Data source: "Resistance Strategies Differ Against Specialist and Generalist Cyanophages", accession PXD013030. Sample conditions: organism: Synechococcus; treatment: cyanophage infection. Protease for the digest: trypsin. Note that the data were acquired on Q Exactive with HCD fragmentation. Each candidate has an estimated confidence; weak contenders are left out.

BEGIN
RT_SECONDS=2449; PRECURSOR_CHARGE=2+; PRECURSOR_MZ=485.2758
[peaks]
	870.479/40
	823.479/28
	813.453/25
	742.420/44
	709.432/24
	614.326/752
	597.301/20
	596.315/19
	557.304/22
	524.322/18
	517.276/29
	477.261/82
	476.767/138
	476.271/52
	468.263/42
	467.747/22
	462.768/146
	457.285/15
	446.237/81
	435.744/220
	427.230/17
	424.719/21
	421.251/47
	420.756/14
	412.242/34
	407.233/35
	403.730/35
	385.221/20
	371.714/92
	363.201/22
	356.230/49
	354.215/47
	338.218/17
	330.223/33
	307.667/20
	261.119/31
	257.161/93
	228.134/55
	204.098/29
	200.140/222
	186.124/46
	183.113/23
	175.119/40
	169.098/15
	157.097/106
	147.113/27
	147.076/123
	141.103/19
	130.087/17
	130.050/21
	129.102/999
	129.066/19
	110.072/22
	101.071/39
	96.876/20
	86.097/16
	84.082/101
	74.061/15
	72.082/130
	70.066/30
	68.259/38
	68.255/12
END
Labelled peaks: 129.102 a_2; 614.326 y_6; 200.140 a_3; 435.744 y_9++; 476.767 precursor-NH3++; 72.082 imm(V); 147.076 y_1; 157.097 b_2; 84.082 imm(K-NH3); 257.161 int. AK[Carbamidomethyl]; 371.714 y_7++; 446.237 y_4; 228.134 b_3; 476.271 precursor-H2O++; 356.230 b_4; 354.215 int. PAK[Carbamidomethyl]; 742.420 y_7; 870.479 y_9; 101.071 imm(Q); 403.730 b_9-NH3++; 407.233 y_8++; 412.242 b_9++; 261.119 y_3; 70.066 imm(P); 517.276 y_5; 204.098 y_2; 823.479 b_9; 813.453 y_8; 709.432 b_7; 363.201 y_7-NH3++; 130.050 y_1-NH3; 597.301 y_6-NH3; 307.667 y_6++; 141.103 int. PA-CO; 129.066 y_1-H2O; 524.322 b_6; 427.230 y_9-NH3++; 338.218 b_4-H2O; 169.098 int. PA
Likeliest peptide: VGAKPAK[Carbamidomethyl]GGQ
Confidence: 90%
Modifications: carbamidomethylation on K7
Elemental formula: C41H72N14O13
Monoisotopic mass: 968.5403 Da
Precursor mass error: -3.4 ppm
Share of listed intensity explained: 84%
Bond coverage: 9 of 9
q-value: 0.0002
Stretches of unproven order: none